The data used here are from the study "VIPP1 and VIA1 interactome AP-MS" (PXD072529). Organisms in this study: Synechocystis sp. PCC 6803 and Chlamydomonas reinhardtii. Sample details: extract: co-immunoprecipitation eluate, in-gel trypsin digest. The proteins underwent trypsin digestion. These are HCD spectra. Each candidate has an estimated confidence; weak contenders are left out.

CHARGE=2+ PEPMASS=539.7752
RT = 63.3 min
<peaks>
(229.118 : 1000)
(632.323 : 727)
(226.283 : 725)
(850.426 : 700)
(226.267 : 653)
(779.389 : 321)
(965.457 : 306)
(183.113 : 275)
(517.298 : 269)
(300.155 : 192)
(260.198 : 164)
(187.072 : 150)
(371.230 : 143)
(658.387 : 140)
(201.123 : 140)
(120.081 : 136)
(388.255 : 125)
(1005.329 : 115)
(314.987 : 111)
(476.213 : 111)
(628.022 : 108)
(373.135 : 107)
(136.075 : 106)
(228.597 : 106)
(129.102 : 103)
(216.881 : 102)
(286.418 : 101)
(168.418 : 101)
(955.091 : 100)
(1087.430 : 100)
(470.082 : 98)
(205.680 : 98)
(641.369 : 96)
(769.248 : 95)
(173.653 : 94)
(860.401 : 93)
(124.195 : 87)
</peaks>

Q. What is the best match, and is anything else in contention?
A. LDAFN(+0.98)EQLK, 99%

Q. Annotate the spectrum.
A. immonium F at 120.081 | y1-H2O at 129.102 | internal DA at 187.072 | a2 at 201.123 | b2 at 229.118 | y2 at 260.198 | b3 at 300.155 | y3-NH3 at 371.230 | internal N(+0.98)EQ at 373.135 | y3 at 388.255 | y4 at 517.298 | y5 at 632.323 | y6 at 779.389 | y7 at 850.426 | y8 at 965.457